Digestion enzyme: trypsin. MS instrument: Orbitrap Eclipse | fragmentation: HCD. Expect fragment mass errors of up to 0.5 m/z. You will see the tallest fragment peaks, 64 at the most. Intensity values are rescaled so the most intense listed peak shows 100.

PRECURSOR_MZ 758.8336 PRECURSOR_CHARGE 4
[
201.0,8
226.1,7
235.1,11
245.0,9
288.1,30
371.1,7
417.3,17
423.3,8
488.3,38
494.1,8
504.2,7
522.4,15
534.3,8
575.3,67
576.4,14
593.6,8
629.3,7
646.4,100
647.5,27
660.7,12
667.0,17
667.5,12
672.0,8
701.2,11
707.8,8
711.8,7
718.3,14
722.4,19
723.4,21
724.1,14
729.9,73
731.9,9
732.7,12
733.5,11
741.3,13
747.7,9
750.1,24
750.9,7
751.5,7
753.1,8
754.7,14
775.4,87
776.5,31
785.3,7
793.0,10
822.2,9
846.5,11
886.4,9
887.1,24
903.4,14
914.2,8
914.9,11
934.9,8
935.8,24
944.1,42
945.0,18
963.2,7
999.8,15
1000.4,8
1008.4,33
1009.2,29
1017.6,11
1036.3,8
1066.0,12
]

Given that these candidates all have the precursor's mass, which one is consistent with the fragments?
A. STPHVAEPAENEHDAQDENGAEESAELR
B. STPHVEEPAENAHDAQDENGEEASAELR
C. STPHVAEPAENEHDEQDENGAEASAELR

Result: C, STPHVAEPAENEHDEQDENGAEASAELR. Tally of matched b and y ions: 15 for A, 16 for B and 22 for C.

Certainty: confident
Fragment annotation: 288.1 is y2, 417.3 is y3, 423.3 is b4, 488.3 is y4, 504.2 is b5-H2O, 522.4 is b5, 575.3 is y5, 576.4 is y5 isotope, 629.3 is y6-NH3, 646.4 is y6, 647.5 is y6 isotope, 722.4 is b7, 729.9 is b20+++, 754.7 is precursor-H2O++++, 775.4 is y7, 776.5 is y7 isotope, 822.2 is b15++, 846.5 is y8, 903.4 is y9, 934.9 is b17-H2O++, 944.1 is b17++, 1008.4 is b18++, 1017.6 is y10